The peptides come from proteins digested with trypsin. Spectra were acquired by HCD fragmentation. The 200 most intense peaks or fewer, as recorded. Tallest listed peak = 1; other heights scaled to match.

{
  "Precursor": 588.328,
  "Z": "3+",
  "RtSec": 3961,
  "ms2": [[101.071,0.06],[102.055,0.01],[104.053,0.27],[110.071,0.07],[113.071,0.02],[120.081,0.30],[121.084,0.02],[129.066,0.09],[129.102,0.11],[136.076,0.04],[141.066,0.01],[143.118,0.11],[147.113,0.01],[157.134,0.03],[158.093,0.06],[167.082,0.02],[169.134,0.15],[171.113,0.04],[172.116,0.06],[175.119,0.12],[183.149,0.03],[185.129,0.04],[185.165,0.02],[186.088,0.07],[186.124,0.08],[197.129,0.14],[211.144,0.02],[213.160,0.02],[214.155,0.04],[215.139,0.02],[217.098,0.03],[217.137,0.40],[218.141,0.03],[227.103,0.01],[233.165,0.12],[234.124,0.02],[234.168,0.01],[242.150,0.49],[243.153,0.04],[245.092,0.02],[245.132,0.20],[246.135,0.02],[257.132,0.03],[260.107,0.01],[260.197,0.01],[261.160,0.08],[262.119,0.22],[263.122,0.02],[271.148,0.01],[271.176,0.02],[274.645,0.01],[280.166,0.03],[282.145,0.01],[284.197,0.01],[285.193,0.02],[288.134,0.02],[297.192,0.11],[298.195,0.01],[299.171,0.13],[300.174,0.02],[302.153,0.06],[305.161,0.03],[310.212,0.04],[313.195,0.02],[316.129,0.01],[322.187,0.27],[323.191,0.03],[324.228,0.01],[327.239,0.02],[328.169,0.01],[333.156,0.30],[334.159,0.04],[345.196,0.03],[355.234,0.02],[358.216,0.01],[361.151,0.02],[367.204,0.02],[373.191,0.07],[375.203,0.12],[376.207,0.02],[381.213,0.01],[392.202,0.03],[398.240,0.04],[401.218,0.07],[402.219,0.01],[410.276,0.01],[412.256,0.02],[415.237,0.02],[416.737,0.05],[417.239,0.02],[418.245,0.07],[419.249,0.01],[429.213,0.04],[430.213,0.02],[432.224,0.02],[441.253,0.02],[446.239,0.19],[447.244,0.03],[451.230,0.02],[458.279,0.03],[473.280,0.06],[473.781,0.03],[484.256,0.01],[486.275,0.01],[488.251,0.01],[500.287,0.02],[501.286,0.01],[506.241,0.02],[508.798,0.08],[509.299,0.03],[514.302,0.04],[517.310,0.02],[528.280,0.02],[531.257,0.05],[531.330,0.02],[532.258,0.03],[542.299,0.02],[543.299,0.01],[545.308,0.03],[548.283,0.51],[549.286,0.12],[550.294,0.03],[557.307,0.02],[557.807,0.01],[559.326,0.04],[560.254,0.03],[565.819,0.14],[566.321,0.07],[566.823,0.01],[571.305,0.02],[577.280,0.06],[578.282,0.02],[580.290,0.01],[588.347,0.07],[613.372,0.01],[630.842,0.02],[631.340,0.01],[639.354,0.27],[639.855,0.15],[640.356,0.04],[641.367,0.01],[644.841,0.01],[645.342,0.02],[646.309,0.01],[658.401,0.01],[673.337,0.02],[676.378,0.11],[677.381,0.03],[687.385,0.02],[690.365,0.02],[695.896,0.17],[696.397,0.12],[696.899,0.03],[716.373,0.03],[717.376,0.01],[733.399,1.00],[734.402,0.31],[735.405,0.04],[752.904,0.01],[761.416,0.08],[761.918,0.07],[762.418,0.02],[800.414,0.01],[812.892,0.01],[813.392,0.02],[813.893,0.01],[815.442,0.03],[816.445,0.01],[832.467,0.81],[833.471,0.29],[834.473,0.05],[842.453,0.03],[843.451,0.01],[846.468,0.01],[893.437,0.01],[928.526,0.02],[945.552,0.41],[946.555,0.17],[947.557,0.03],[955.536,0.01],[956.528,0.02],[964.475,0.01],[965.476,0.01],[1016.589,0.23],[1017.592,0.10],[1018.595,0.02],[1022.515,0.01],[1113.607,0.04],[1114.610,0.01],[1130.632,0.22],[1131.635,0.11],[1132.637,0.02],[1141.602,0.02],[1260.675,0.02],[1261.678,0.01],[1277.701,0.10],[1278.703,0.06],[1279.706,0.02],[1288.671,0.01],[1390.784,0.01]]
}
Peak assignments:
y1 +R	175.119
y2 +F	322.187
y3 +E	451.230
y4 +P	548.283
y4 2+	274.645
y5 +K	676.378
y6 +G	733.399
y6 2+	367.204
y7 +V	832.467
y7 2+	416.737
y8 +L	945.552
y8 2+	473.280
y9 +A	1016.589
y9 2+	508.798
y10 +N	1130.632
y10 2+	565.819
y11 +F	1277.701
y11 2+	639.354
y12 +L	1390.784
y12 2+	695.896
y13 2+ +M	761.416
y15 2+ +GL	846.468
b2 +AG	129.066
b3 +L	242.150
b4 +M	373.191
b5 +L	486.275
y1-NH3	158.093
y2-NH3	305.161
y4-NH3	531.257
y6-NH3	716.373
y7-NH3	815.442
y8-NH3	928.526
y9-NH3 2+	500.287
y10-NH3	1113.607
y10-NH3 2+	557.307
y11-NH3	1260.675
y11-NH3 2+	630.842
y12-NH3 2+	687.385
y13-NH3 2+	752.904
b8-H2O	800.414
a2	101.071
a3	214.155
a4	345.196
a5	458.279
GL-CO internal	143.118
AL-CO internal	157.134
GL internal	171.113
AL internal	185.129
LV-CO internal	185.165
NA internal	186.088
GK internal	186.124
LV internal	213.160
LM-CO internal	217.137
PE internal	227.103
LF-CO internal	233.165
FN-CO internal	234.124
LM internal	245.132
LF internal	261.160
FN internal	262.119
ALV internal	284.197
VGK internal	285.193
NAL internal	299.171
GLM internal	302.153
FNA internal	333.156
LML internal	358.216
LFN internal	375.203
MLF internal	392.202
NALV internal	398.240
GLML internal	415.237
LFNA internal	446.239
MLFN internal	506.241
imm E	102.055
imm M	104.053
imm F	120.081
imm F 13C	121.084
LM-CO internal 13C	218.141
LF-CO internal 13C	234.168
b3 13C	243.153
LM internal 13C	246.135
FN internal 13C	263.122
NAL internal 13C	300.174
y2 13C	323.191
FNA internal 13C	334.159
LFN internal 13C	376.207
y7 2+ 13C	417.239
LFNA internal 13C	447.244
y8 2+ 13C	473.781
y9 2+ 13C	509.299
y4-NH3 13C	532.258
y4 13C	549.286
y4 13C2	550.294
y10-NH3 2+ 13C	557.807
y10 2+ 13C	566.321
y10 2+ 13C2	566.823
y11-NH3 2+ 13C	631.340
y11 2+ 13C	639.855
y11 2+ 13C2	640.356
y5 13C	677.381
y12 2+ 13C	696.397
y12 2+ 13C2	696.899
y6-NH3 13C	717.376
y6 13C	734.402
y6 13C2	735.405
y13 2+ 13C	761.918
y13 2+ 13C2	762.418
y7-NH3 13C	816.445
y7 13C	833.471
y7 13C2	834.473
y8 13C	946.555
y8 13C2	947.557
y9 13C	1017.592
y9 13C2	1018.595
y10-NH3 13C	1114.610
y10 13C	1131.635
y10 13C2	1132.637
y11-NH3 13C	1261.678
y11 13C	1278.703
y11 13C2	1279.706
Peptide call: AGLMLFNALVGKPEFR
Confidence: very high, 99%
Other candidates: nothing close
Mods: none
Formula: C82H131N21O20S
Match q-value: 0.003
Order not fixed by the main ion series: none